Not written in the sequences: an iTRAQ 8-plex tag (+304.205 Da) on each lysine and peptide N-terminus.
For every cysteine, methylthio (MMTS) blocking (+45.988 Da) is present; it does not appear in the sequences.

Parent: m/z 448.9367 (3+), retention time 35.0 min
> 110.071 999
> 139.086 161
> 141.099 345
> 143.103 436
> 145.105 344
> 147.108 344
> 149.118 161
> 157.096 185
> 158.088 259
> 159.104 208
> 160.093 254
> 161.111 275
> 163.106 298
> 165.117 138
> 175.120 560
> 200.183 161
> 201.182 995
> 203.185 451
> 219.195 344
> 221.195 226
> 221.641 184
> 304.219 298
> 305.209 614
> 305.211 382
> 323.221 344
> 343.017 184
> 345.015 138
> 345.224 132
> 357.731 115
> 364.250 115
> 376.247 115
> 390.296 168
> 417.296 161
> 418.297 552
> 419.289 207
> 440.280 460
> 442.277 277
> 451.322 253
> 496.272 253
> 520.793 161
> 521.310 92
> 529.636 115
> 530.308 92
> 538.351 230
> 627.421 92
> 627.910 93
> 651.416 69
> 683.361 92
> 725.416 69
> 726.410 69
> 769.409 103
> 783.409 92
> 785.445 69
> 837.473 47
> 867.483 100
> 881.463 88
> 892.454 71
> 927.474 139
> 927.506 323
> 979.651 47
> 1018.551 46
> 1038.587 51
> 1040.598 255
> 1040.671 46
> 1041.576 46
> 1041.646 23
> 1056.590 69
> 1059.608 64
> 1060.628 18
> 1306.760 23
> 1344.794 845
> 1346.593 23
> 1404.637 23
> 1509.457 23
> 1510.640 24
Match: LRAEEPGLR (85%); alternatively other (15%)
Monoisotopic mass: 1343.7828 Da; Share of listed intensity explained: 25%; Backbone bonds with an ion: 5 of 8; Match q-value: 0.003; Taxon: Homo sapiens; Precursor neutral mass: 1343.788 Da; Order not shown by the fragments: R2-A3, G7-L8
Fragment matches:
y1 +R: 175.120
y3 +GL: 345.224
y4 +P: 442.277
y4++: 221.641
y8: 927.506
b1 +L: 418.297
b3++ +RA: 323.221
b3-H2O: 627.421
b7-NH3++: 520.793
a1: 390.296
p: 1344.794
cleaved tag: 305.211

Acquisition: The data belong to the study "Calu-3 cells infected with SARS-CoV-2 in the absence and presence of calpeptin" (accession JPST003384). The biological source of the sample is Homo sapiens. Cell lysate proteins digested and fractionated (apparently cation exchange, CEX fractions); 85 min LC gradient on a TripleTOF 5600. Sample details: strain: Calu-3; material: cells. The sample was digested using trypsin. The measurements were made on TripleTOF 5600.